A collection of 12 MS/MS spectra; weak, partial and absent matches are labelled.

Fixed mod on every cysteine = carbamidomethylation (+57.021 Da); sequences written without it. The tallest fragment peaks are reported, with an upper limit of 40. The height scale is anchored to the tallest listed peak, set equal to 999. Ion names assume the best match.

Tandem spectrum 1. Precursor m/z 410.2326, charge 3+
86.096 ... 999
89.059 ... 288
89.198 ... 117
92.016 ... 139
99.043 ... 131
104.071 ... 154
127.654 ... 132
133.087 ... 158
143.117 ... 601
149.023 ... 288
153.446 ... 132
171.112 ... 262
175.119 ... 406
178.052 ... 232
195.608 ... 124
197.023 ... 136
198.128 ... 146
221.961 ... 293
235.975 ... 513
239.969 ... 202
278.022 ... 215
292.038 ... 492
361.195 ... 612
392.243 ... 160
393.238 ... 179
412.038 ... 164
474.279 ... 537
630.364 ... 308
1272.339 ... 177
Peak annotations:
y1 +R: 175.119
y2 +W: 361.195
y3 +I: 474.279
y5 +GV: 630.364
b2 +GL: 171.112
a2: 143.117
immonium L/I: 86.096
Proposed peptides:
#1 GLEWLGVIWR | 0.99
Chemical formula: C60H89N15O13; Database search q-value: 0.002; Order not fixed by the main ion series: G1-L2, E3-L5, G6-V7

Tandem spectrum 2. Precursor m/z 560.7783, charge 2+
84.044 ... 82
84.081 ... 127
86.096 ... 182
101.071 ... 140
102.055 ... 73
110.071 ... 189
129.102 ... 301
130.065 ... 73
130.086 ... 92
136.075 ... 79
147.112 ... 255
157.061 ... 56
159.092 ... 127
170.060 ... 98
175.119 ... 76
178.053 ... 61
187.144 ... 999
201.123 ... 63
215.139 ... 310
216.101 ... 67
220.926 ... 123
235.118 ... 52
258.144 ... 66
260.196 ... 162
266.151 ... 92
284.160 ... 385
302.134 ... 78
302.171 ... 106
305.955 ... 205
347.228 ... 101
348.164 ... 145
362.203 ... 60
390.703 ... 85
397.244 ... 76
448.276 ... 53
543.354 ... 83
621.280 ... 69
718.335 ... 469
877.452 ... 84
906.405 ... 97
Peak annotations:
y1 +K: 147.112
y3 +SQ: 362.203
y6 +SGD: 621.280
y7 +P: 718.335
b2 +TL: 215.139
b3 +S: 302.171
y1-H2O: 129.102
y1-NH3: 130.086
y2-NH3: 258.144
b3-H2O: 284.160
a2: 187.144
internal-LS: 201.123
immonium Q-NH3: 84.044
immonium K-NH3: 84.081
immonium L/I: 86.096
immonium Q: 101.071
Proposed peptides:
#1 TLSTPSGDSQK | 0.99
Chemical formula: C45H77N13O20; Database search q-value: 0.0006; Order not fixed by the main ion series: T1-L2, S6-D8, S9-Q10

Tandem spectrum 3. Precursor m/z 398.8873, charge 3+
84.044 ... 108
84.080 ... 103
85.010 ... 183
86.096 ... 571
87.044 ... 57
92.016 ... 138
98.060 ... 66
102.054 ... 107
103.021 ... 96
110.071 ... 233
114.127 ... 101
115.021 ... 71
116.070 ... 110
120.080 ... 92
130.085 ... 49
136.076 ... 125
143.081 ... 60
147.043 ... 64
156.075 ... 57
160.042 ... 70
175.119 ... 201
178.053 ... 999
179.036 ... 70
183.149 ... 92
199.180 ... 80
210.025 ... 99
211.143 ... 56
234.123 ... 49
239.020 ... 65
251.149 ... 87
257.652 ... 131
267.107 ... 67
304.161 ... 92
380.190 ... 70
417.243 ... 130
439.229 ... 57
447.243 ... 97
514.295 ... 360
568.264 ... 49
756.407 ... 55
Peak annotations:
y1 +R: 175.119
y2 +E: 304.161
y3 +L: 417.243
y4 +P: 514.295
y4++: 257.652
y7++ +HEL: 447.243
b4: 439.229
b5 +E: 568.264
internal-IHE: 380.190
immonium E-H2O: 84.044
immonium L/I: 86.096
immonium E: 102.054
immonium H: 110.071
Proposed peptides:
#1 STIHELPLER | 0.99
Chemical formula: C52H87N15O17; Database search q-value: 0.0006; Order not fixed by the main ion series: S1-I3

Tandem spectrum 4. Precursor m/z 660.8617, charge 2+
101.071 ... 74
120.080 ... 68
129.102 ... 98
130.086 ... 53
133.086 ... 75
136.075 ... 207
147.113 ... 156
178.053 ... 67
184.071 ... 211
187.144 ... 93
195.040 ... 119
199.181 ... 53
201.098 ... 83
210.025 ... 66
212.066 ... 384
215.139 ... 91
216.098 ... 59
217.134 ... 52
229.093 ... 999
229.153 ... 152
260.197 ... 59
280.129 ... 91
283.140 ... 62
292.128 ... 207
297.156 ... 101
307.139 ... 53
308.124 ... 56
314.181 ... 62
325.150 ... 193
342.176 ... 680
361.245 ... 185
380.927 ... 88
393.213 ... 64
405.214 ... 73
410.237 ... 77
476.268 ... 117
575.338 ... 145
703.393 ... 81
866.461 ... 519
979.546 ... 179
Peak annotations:
y1 +K: 147.113
y2 +L: 260.197
y3 +T: 361.245
y4 +D: 476.268
y5 +V: 575.338
y6 +Q: 703.393
y7 +Y: 866.461
y8 +I: 979.546
b2 +NN: 229.093
b3 +L: 342.176
y1-H2O: 129.102
y1-NH3: 130.086
b2-NH3: 212.066
b3-NH3: 325.150
a2: 201.098
a3: 314.181
internal-TL-CO: 187.144
internal-TL: 215.139
internal-YQ: 292.128
internal-IYQ: 405.214
immonium Q: 101.071
immonium Y: 136.075
Proposed peptides:
#1 NNLIYQVDTLK | 0.99
Chemical formula: C59H97N15O19; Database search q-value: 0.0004; Order not fixed by the main ion series: none

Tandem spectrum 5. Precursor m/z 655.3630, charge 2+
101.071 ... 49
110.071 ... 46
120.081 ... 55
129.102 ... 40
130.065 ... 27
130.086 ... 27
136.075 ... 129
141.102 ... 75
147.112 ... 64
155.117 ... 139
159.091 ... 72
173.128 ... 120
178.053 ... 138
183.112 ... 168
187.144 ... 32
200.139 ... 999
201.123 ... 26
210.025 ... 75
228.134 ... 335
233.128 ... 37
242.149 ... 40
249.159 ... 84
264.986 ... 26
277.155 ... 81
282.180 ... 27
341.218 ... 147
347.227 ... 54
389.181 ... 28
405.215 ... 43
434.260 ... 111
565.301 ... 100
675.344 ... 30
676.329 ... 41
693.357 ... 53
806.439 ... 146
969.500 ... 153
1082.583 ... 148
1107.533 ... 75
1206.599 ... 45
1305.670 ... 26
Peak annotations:
y1 +K: 147.112
y3 +SL: 347.227
y4 +S: 434.260
y5 +M: 565.301
y6 +Q: 693.357
y7 +L: 806.439
y8 +Y: 969.500
y9 +L: 1082.583
b2 +NI: 228.134
b3 +L: 341.218
y1-H2O: 129.102
y1-NH3: 130.086
y6-H2O: 675.344
y6-NH3: 676.329
a2: 200.139
internal-SL-CO: 173.128
internal-SL-H2O: 183.112
internal-SL: 201.123
internal-LQ: 242.149
internal-LY-CO: 249.159
internal-LY: 277.155
internal-YLQ: 405.215
immonium Q: 101.071
immonium Y: 136.075
Proposed peptides:
#1 NILYLQMSSLK | 0.99
Chemical formula: C59H100N14O17S; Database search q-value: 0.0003; Order not fixed by the main ion series: N1-I2, S9-L10

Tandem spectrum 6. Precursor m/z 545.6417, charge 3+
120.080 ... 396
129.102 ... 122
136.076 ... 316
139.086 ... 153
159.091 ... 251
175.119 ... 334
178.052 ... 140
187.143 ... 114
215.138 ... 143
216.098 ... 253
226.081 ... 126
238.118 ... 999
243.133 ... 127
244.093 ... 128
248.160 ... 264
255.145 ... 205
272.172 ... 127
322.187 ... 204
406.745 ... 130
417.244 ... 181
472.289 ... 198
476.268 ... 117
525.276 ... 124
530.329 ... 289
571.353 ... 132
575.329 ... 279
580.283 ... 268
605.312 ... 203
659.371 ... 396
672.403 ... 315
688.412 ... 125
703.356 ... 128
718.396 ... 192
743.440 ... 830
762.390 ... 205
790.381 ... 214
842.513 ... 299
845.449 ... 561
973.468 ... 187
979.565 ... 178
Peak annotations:
y2 +TK: 248.160
y5 +EID: 605.312
y6 +I: 718.396
b3 +LAH: 322.187
b6 +PGV: 575.329
b7 +I: 688.412
y1-H2O: 129.102
Proposed peptides:
#1 LAHPGVITQIEIDTK | 0.90
Chemical formula: C73H123N19O23; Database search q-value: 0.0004; Order not fixed by the main ion series: L1-H3, P4-V6, T8-Q9, E11-D13, T14-K15

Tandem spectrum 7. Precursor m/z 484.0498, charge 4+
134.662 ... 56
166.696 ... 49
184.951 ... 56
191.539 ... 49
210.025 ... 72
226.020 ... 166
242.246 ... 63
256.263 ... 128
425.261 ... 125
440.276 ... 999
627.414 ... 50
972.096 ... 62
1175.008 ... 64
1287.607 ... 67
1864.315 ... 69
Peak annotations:
b8++: 440.276
Proposed peptides:
#1 IVVEKPGRIVPGVIGLMR | 0.60

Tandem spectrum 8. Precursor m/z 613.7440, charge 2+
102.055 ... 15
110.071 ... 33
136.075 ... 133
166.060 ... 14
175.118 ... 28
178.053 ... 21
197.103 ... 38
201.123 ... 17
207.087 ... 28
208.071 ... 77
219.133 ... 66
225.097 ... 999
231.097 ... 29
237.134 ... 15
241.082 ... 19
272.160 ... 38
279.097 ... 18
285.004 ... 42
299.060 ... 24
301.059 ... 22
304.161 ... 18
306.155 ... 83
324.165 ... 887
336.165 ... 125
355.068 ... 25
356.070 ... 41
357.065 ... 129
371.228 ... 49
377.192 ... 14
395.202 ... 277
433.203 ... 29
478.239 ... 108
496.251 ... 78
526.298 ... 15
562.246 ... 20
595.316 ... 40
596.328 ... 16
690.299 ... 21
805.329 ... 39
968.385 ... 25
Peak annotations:
y1 +R: 175.118
y2 +E: 304.161
y3 +E: 433.203
y4 +E: 562.246
y5 +Q: 690.299
y6 +D: 805.329
y7 +Y: 968.385
b2-H2O: 241.082
a1: 102.055
a2: 231.097
immonium Y: 136.075
Proposed peptides:
#1 EEYDQEEER | 0.90
Chemical formula: C49H71N13O24; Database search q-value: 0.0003; Order not fixed by the main ion series: none

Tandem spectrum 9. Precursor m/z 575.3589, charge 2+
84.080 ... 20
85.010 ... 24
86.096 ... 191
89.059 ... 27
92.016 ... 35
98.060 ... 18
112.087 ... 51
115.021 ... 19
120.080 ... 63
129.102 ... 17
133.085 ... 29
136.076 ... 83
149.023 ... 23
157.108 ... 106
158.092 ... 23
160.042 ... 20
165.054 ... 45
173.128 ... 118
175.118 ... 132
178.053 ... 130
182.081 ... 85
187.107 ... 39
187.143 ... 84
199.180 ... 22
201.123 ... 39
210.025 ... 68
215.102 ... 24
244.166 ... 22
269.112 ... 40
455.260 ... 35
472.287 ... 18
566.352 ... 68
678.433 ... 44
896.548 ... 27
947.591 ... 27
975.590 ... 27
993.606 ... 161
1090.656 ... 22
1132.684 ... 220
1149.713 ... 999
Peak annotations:
y1 +R: 175.118
y4 +PSL: 472.287
y8: 896.548
y9 +P: 993.606
b6: 678.433
b9 +PSL: 975.590
y1-H2O: 157.108
y1-NH3: 158.092
y4-NH3: 455.260
parent-H2O++: 566.352
parent: 1149.713
immonium L/I: 86.096
immonium R-NH3: 112.087
Proposed peptides:
#1 RPPTILPSLR | 0.90
Chemical formula: C52H92N16O13; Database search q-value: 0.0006; Order not fixed by the main ion series: P3-L6, P7-L9

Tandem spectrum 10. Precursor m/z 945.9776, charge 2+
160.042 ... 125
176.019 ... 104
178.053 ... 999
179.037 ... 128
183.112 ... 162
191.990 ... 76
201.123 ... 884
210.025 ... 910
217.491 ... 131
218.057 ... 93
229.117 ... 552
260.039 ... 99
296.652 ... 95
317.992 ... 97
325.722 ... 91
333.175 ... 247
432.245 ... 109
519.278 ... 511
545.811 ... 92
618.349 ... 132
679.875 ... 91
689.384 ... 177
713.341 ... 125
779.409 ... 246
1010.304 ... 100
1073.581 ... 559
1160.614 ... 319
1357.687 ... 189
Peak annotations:
y3 +GEK: 333.175
y4 +V: 432.245
y5 +S: 519.278
y6 +V: 618.349
y7 +A: 689.384
y11: 1073.581
b2 +DI: 229.117
a2: 201.123
Proposed peptides:
#1 DIQMTQTPSSLAVSVGEK | 0.90
Chemical formula: C79H135N21O30S; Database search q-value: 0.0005; Order not fixed by the main ion series: D1-I2, Q3-T7, P8-L11, G16-K18

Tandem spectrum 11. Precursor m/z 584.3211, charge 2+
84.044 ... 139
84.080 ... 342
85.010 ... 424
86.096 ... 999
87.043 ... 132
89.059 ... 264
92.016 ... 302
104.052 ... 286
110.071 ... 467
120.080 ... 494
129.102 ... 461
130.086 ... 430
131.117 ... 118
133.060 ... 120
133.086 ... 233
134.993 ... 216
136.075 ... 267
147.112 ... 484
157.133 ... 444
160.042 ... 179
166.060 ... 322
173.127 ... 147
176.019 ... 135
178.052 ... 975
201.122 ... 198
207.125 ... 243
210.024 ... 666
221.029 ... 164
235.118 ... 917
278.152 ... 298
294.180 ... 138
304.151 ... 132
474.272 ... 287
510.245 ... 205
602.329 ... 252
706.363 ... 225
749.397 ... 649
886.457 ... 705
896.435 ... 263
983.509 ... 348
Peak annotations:
y1 +K: 147.112
y2 +M: 278.152
y4 +PV: 474.272
y6 +GA: 602.329
y7 +F: 749.397
y8 +H: 886.457
y9 +P: 983.509
y1-H2O: 129.102
y1-NH3: 130.086
a2: 157.133
internal-PH-CO: 207.125
internal-PH: 235.118
internal-PHFGA: 510.245
immonium K-NH3: 84.080
immonium L/I: 86.096
immonium M: 104.052
immonium H: 110.071
immonium F: 120.080
Proposed peptides:
#1 ALPHFGAPVMK | 0.99
Chemical formula: C55H86N14O12S; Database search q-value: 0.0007; Order not fixed by the main ion series: A1-L2, G6-A7, P8-V9

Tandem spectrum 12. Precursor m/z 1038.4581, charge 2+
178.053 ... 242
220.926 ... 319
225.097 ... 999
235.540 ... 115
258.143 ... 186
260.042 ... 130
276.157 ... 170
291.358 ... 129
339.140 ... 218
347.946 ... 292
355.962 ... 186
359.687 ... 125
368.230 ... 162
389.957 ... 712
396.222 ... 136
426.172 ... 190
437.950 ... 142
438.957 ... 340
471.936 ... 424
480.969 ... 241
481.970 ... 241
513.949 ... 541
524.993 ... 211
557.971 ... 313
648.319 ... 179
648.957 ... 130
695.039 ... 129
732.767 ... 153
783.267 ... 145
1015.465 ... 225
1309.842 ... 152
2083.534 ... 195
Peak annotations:
y2 +EK: 276.157
y6: 648.319
y9 +THE: 1015.465
b2 +SH: 225.097
b3 +N: 339.140
b4 +S: 426.172
y2-H2O: 258.143
Proposed peptides:
#1 SHNSFTCQVTHEGDTVEK | 0.90
Chemical formula: C85H130N26O33S; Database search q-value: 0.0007; Order not fixed by the main ion series: S1-H2, F5-V9, T10-E12, G13-V16, E17-K18

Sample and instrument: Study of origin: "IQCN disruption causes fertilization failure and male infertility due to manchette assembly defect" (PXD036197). The sample is from Mus musculus. The study examines how loss of the IQ-motif protein IQCN causes sperm head defects and fertilization failure. Calmodulin was immunoprecipitated from testes of wild-type and Iqcn knockout mice (two per group) and co-precipitated proteins were quantified label-free by LC-MS to find calmodulin-binding proteins altered by IQCN loss. Proteins were proteolysed with trypsin. What were the spectra measured on? Q Exactive HF. Fragment m/z values are singly charged equivalents where a charge could be assigned, and as recorded otherwise.